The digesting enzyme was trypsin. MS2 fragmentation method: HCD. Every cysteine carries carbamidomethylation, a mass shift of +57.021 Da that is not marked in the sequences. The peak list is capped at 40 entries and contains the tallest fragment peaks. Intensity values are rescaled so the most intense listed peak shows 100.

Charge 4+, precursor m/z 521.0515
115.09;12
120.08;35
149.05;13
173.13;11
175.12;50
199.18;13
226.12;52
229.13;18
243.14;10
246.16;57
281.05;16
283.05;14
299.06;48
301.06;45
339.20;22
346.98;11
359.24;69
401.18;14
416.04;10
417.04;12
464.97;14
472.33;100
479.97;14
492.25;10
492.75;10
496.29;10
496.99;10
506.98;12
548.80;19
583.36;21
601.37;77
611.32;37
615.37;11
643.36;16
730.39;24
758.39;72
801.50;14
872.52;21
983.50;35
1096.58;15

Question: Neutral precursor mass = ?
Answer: Using (m/z − 1.00728) × 4, the mass is 2080.177 Da.

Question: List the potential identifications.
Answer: DERPLFPQILASIELLAR (99%)

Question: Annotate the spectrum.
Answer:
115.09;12 [?]
120.08;35 [Imm-F]
149.05;13 [?]
173.13;11 [?]
175.12;50 [y1]
199.18;13 [?]
226.12;52 [internal PQ]
229.13;18 [y2-NH3]
243.14;10 [internal IE]
246.16;57 [y2]
281.05;16 [?]
283.05;14 [?]
299.06;48 [?]
301.06;45 [?]
339.20;22 [internal PQI]
346.98;11 [?]
359.24;69 [y3]
401.18;14 [b3]
416.04;10 [?]
417.04;12 [?]
464.97;14 [?]
472.33;100 [y4]
479.97;14 [?]
492.25;10 [b8^2]
492.75;10 [b8^2 iso1]
496.29;10 [internal ERPL]
496.99;10 [?]
506.98;12 [?]
548.80;19 [b9^2]
583.36;21 [y5-H2O]
601.37;77 [y5]
611.32;37 [b5]
615.37;11 [?]
643.36;16 [?]
730.39;24 [a6]
758.39;72 [b6]
801.50;14 [?]
872.52;21 [y8]
983.50;35 [b8]
1096.58;15 [b9]

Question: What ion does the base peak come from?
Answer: m/z 472.33 is y4: the last 4 residues (LLAR), charge 1+.